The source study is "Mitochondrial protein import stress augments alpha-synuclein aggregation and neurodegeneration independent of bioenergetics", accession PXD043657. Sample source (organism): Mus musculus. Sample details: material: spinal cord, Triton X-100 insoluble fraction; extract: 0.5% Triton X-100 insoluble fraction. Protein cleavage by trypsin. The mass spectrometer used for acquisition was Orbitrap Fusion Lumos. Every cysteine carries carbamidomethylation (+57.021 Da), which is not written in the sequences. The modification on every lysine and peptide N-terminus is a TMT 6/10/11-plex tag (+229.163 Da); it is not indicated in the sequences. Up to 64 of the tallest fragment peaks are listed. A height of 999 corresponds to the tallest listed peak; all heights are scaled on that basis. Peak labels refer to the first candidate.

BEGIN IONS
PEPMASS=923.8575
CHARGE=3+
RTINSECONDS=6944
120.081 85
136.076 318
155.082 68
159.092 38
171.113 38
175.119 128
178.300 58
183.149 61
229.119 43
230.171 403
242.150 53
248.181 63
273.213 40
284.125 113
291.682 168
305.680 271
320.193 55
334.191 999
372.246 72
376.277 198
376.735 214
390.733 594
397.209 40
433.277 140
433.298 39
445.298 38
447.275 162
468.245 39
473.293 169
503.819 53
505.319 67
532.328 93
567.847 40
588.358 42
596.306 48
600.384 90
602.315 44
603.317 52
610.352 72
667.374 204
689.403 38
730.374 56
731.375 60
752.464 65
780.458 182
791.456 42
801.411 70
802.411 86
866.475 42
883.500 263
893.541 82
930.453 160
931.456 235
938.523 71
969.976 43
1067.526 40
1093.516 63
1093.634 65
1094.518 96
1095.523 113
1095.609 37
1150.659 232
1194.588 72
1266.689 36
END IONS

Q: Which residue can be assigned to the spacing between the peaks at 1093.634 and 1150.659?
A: The separation is 57.025, consistent with glycine (G) at residue mass 57.021.

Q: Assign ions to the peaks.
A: 175.119 = y(1); 600.384 = y(5); 883.500 = y(8); 1093.634 = y(10); 1150.659 = y(11); 372.246 = b(2); 473.293 = b(3); 610.352 = b(4); 305.680 = b(4)++; 667.374 = b(5); 334.191 = b(5)++; 780.458 = b(6); 390.733 = b(6)++; 893.541 = b(7); 447.275 = b(7)++; 503.819 = b(8)++; 532.328 = b(9)++; 567.847 = b(10)++; 866.475 = y(8)-NH3; 273.213 = a(1); 445.298 = a(3); 752.464 = a(6); 155.082 = internal GP; 171.113 = internal GL; 242.150 = internal LQ; 284.125 = internal PGE; 397.209 = internal LPGE; 468.245 = internal PGELA; 596.306 = internal PGELAQ; 230.171 = cleaved tag

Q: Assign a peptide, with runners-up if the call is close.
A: AATHGLILGALQEDGPLPGELAQLR 99%
Probable co-eluting peptide: WGEAGAEYVVESTGVFTTM[Oxidation]EK/3 at m/z 922.47, with 376.277 = y(1); 505.319 = y(2); 602.315 = b(3); 730.374 = b(5); 801.411 = b(6); 930.453 = b(7); 1093.516 = b(8)